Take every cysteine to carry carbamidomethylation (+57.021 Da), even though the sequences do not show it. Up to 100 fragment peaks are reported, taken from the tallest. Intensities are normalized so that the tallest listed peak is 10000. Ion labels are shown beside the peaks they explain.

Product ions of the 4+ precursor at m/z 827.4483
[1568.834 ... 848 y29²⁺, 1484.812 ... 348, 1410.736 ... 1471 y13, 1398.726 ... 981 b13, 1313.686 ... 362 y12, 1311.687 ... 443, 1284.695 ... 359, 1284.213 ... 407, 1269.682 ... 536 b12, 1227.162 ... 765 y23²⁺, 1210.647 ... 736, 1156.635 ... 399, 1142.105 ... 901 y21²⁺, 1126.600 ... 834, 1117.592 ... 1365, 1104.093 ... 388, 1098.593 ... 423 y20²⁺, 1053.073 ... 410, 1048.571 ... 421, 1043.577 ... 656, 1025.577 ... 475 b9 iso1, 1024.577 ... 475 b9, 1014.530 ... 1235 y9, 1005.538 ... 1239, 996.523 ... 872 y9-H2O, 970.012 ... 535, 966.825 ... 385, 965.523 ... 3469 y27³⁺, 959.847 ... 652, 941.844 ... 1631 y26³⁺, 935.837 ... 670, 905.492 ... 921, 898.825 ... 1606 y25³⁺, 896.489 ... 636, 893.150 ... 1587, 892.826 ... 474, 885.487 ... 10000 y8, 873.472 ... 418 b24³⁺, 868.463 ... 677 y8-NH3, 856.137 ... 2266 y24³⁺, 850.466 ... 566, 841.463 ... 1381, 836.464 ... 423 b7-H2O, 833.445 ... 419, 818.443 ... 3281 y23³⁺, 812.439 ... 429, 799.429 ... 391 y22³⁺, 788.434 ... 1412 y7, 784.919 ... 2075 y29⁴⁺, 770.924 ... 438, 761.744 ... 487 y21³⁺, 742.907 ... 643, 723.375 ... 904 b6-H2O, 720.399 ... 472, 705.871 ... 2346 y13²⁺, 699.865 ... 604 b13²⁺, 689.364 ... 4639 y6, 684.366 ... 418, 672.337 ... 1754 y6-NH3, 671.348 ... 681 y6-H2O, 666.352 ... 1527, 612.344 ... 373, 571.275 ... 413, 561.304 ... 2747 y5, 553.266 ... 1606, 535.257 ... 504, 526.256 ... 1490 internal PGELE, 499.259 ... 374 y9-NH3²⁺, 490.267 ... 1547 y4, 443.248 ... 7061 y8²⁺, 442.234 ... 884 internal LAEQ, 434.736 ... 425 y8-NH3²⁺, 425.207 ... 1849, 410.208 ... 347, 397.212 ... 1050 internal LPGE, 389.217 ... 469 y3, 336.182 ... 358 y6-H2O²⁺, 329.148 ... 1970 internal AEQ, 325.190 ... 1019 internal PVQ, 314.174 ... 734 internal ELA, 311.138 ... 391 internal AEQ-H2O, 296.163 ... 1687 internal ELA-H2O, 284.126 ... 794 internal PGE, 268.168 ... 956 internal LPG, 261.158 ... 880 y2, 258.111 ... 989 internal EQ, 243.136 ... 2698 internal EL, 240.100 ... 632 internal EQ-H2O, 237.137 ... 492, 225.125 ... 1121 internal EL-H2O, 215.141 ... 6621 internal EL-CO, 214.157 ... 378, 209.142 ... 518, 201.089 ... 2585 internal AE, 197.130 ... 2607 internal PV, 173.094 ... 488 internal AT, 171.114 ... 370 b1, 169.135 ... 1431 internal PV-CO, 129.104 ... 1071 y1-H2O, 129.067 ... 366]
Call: (ac)-KELAEQLGLSTGEKEKLPGELEPVQATQNK
P(correct): 99%
Alternatives: none
Modified residues: acetylation on the N-terminus
Molecular formula: C143H240N38O51
Monoisotopic mass: 3305.7355 Da
Precursor mass error: +8.6 ppm
Bonds covered: 21 of 29
Protein's organism: Homo sapiens
Neutral mass: 3305.764 Da
Order not shown by the fragments: E2-L3, T11-G12, K14-L17, G19-L21, N29-K30

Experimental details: The specimen is from Homo sapiens. MS/MS fragmentation: HCD.